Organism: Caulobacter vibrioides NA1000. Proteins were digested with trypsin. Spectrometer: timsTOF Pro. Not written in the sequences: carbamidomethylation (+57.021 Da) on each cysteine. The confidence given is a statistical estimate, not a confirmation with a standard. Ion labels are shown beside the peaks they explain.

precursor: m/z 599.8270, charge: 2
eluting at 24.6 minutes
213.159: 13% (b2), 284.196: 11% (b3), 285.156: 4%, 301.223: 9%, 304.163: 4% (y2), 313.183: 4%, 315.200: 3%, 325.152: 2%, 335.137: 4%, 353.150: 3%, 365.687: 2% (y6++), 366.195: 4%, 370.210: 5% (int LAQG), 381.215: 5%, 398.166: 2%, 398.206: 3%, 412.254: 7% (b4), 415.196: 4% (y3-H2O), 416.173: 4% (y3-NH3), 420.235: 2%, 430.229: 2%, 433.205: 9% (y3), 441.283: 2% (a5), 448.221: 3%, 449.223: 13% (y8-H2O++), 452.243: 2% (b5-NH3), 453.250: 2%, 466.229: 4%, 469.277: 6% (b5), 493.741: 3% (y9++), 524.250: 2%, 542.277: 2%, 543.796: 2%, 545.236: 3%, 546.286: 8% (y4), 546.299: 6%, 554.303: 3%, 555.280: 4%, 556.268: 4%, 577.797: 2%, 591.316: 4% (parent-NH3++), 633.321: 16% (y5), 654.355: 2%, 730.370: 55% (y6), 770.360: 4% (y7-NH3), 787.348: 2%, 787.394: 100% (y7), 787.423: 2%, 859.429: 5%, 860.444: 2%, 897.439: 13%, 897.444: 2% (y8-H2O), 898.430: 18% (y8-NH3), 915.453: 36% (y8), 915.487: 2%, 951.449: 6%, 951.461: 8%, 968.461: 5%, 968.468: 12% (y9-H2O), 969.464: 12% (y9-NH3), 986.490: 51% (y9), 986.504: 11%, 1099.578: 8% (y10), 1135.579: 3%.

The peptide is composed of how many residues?
Its length is 11 residues.

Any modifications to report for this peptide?
No modifications to list.

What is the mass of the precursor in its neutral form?
1197.639 Da, from (m/z − 1.00728) × 2.

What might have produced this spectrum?
VLAQGPSIEER - confident, 99%

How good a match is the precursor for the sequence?
The m/z should be 599.8250 in theory, so the error is +3.4 ppm.

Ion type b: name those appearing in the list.
b2, b3, b4 and b5.

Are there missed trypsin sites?
No, none.